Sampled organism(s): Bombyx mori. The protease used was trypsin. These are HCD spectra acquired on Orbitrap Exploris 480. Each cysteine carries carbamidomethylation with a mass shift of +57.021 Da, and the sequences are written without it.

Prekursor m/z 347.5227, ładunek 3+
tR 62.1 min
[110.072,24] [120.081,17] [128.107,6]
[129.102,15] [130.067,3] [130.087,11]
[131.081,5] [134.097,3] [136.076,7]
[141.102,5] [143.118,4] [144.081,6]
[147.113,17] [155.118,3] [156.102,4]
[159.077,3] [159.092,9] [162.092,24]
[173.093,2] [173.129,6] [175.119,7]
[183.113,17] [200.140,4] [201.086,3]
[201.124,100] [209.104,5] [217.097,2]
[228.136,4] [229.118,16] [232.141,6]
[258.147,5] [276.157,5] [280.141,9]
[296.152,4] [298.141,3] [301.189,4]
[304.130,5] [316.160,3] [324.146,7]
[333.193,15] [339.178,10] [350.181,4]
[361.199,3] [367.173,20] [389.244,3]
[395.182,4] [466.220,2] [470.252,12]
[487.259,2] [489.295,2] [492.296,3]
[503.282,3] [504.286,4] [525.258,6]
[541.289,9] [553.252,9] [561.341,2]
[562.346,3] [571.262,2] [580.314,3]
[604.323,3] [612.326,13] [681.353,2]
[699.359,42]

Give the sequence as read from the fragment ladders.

A precursor at m/z 347.5227 with charge 3+ means a neutral mass of 1039.546 Da.

The y series goes from the C-terminus, and its starting value is water plus a proton (19.018):
y1 147.113: +128.095 = K
y2 333.193: +186.080 = W
y3 470.252: +137.059 = H
y4 541.289: +71.037 = A
y5 612.326: +71.037 = A
y6 699.359: +87.033 = S
From the final y ion to the full peptide (MH+): 341.19 = a gap (residues unknown)

What the steps support is [341.19 Da]SAAHWK; they leave the rest open.

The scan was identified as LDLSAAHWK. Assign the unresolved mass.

Gap 341.19 -> LDL (341.195)
Whole peptide: calculated 1039.545 Da, measured 1039.546.

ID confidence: 99%
Annotated peaks: 110.072: immonium H, 129.102: y1-H2O, 130.087: y1-NH3, 131.081: int(SA-CO), 147.113: y1, 159.077: int(SA), 159.092: immonium W, 201.124: a2, 209.104: int(AH), 229.118: b2, 280.141: int(AAH), 296.152: int(HW-CO), 324.146: int(HW), 333.193: y2, 350.181: y6 2+, 367.173: int(SAAH), 395.182: int(AHW), 466.220: int(AAHW), 470.252: y3, 541.289: y4, 612.326: y5, 681.353: y6-H2O, 699.359: y6